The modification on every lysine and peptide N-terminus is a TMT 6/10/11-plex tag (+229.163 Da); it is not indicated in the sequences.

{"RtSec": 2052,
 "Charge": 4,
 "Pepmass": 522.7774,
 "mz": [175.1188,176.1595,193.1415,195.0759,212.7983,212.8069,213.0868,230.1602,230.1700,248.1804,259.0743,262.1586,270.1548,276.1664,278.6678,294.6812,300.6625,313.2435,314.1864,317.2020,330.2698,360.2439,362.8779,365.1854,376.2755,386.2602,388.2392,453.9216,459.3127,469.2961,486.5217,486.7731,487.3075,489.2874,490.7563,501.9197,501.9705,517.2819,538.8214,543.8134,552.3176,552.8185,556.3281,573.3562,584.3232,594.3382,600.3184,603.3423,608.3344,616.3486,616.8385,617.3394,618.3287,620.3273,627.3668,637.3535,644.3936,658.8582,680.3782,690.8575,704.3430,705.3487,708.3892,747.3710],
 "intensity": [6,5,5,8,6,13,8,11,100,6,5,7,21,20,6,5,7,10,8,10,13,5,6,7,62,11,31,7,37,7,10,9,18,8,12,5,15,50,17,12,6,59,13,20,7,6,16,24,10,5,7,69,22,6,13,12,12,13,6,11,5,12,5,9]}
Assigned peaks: 376.2755 = y1 +K, 262.1586 = y2^2 +M[+15.9949], 637.3535 = y3 +N, 708.3892 = y4 +A, 317.2020 = b1 +S, 388.2392 = b2 +A, 517.2819 = b3 +E, 618.3287 = b4 +T, 747.3710 = b5 +E, 552.8185 = b6^2 +K, 617.3394 = b7^2 +E, 690.8575 = b8^2 +M[+15.9949], 459.3127 = y2-CH4SO, 230.1602 = y2-CH4SO^2, 573.3562 = y3-CH4SO, 620.3273 = y3-NH3, 644.3936 = y4-CH4SO, 600.3184 = b4-H2O, 543.8134 = b6-H2O^2, 608.3344 = b7-H2O^2, 360.2439 = a2, 489.2874 = a3, 469.2961 = int(EK-H2O), 487.3075 = int(EK), 616.3486 = int(EKE), 230.1700 = intact tag
What it could be:
1. SAETEKEM[+15.9949]ANM[+15.9949]K (prob. 0.99)
Modified residues: oxidation on M8 and oxidation on M11 | Monoisotopic mass: 2087.0847 Da | Error: -2.0 ppm | Matched intensity: 63% | Cleavages seen: 11 of 11 | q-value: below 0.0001 | Protein match: Myosin-1 (MYH1, Q8MJV0) | Species: Equus caballus | Order not fixed by the main ion series: none

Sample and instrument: Organism(s): Equus caballus. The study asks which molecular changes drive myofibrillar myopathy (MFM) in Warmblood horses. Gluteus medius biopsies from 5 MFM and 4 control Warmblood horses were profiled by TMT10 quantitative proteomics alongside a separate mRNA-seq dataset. Sample details: strain: Warmblood; material: gluteus medius muscle; mixed groups: myofibrillar myopathy and control horses in one TMT10 set; extract: RIPA buffer protein extract, tryptic peptides. Proteins were proteolysed with trypsin. The mass spectrometer used for acquisition was Q Exactive HF.